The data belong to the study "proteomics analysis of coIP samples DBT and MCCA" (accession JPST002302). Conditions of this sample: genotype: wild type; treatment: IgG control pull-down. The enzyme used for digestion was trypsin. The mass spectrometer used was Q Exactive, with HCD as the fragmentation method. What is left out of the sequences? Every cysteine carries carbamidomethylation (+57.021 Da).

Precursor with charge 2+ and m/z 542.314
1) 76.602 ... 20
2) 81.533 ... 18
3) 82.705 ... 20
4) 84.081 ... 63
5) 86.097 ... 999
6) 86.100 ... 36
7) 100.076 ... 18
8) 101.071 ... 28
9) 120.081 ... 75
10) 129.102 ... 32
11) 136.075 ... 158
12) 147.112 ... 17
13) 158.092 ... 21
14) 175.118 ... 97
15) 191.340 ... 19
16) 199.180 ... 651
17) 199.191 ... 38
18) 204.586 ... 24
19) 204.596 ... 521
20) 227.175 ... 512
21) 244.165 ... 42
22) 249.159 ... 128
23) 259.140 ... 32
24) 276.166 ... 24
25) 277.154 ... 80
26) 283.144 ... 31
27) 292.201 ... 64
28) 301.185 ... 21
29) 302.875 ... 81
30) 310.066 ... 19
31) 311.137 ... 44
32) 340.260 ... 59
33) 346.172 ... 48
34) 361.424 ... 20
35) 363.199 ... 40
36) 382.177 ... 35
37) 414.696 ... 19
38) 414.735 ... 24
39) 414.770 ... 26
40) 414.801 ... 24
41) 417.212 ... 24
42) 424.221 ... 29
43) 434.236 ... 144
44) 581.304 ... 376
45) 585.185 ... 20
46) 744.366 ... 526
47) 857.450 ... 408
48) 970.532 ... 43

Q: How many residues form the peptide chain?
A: 9 amino acid residues.

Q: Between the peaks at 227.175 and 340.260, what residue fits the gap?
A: That is a gap of 113.085, so it matches leucine or isoleucine (L/I) (residue mass 113.084).

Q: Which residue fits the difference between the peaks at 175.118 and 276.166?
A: They sit 101.048 apart, and that matches threonine (T) (residue mass 101.048).

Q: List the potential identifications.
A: LLLYFASTR
Confidence in the match: 0.99
Lower-ranked matches: nothing close

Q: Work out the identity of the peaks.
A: 86.10: imm L/I | 199.18: a(2) | 744.37: y(6) | 227.18: b(2) | 857.45: y(7) | 581.30: y(5) | 136.08: imm Y | 434.24: y(4) | 249.16: internal LY-CO | 175.12: y(1) | 277.15: internal LY | 120.08: imm F | 340.26: b(3) | 346.17: y(3)-NH3 | 311.14: internal YF | 970.53: y(8) | 363.20: y(3) | 382.18: internal YFA | 259.14: y(2)-NH3 | 283.14: internal YF-CO | 424.22: internal LYF | 417.21: y(4)-NH3 | 276.17: y(2) | 158.09: y(1)-NH3

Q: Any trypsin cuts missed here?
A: Missed cleavages: none.

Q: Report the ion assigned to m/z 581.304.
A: Ion: y(5). m/z: 581.304. Corresponds to the last 5 residues (FASTR), charge 1+.

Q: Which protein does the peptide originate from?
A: B cell antigen receptor (A2N1N1), residues 71 to 79.

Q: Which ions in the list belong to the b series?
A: b2 and b3.